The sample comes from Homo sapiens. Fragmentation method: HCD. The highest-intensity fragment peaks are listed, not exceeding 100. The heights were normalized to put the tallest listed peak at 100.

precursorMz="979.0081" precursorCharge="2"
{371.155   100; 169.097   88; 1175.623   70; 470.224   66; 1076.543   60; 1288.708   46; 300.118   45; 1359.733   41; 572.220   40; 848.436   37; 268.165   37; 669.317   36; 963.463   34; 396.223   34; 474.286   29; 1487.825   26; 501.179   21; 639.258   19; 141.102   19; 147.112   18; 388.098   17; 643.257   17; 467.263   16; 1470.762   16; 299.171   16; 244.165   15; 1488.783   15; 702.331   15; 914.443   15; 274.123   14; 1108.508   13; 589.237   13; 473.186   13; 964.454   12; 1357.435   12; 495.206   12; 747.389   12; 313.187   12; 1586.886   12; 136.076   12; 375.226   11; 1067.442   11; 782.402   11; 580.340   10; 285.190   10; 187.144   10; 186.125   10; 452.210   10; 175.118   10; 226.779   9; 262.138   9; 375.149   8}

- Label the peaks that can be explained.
  141.102 internal-PA-CO
147.112 y1+
169.097 internal-PA
262.138 y2+
268.165 internal-PAV
299.171 internal-AVQ
300.118 b3+
313.187 internal-QAI
371.155 b4+
375.149 internal-DTAS
375.226 y3+
396.223 internal-PAVQ
452.210 b5-H2O+
467.263 internal-PAVQA
470.224 b5+
474.286 y4+
580.340 internal-PAVQAI
669.317 b7+
747.389 y7+
782.402 b8+
848.436 y8+
963.463 y9+
1076.543 y10+
1175.623 y11+
1288.708 y12+
1359.733 y13+
1470.762 y14-NH3+

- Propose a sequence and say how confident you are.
  SDPAVQAIVLDTASDVLDK (very strong)

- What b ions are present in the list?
  b3, b4, b5, b7 and b8.

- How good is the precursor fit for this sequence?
  From the calculated m/z, 979.0099, an error of -1.8 ppm follows.

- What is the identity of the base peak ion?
  m/z 371.155 is identified as b4+, representing the first 4 residues (SDPA), charge 1+.